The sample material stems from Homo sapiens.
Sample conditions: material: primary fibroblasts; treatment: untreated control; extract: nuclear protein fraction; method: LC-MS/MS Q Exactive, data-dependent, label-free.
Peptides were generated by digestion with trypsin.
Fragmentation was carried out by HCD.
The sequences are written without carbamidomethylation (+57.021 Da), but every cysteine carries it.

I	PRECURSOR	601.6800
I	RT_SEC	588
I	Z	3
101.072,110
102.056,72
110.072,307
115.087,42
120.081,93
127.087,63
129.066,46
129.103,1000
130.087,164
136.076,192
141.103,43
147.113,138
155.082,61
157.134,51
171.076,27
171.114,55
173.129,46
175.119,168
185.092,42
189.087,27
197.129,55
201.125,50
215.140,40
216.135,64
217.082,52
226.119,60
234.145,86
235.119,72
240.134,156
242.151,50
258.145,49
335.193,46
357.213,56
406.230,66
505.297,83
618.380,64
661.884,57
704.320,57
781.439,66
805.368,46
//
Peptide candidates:
- GAIEKVKESDKLVATSK | 99%
Molecular formula: C78H139N21O27
Calculated monoisotopic mass: 1802.0149 Da
Protein match: Sorting nexin-9 (SNX9, Q9Y5X1)
Organism: Homo sapiens
Precursor neutral mass: 1802.018 Da
Order not fixed by the main ion series: G1-A2, E4-K11
Interpreted peaks: 101.072 = a2+, 102.056 = E immonium, 129.066 = b2+, 129.103 = y1-H2O+, 130.087 = y1-NH3+, 147.113 = y1+, 216.135 = y2-H2O+, 234.145 = y2+, 242.151 = b3+, 335.193 = y3+, 357.213 = internal EKV, 406.230 = y4+, 505.297 = y5+, 618.380 = y6+, 781.439 = y14++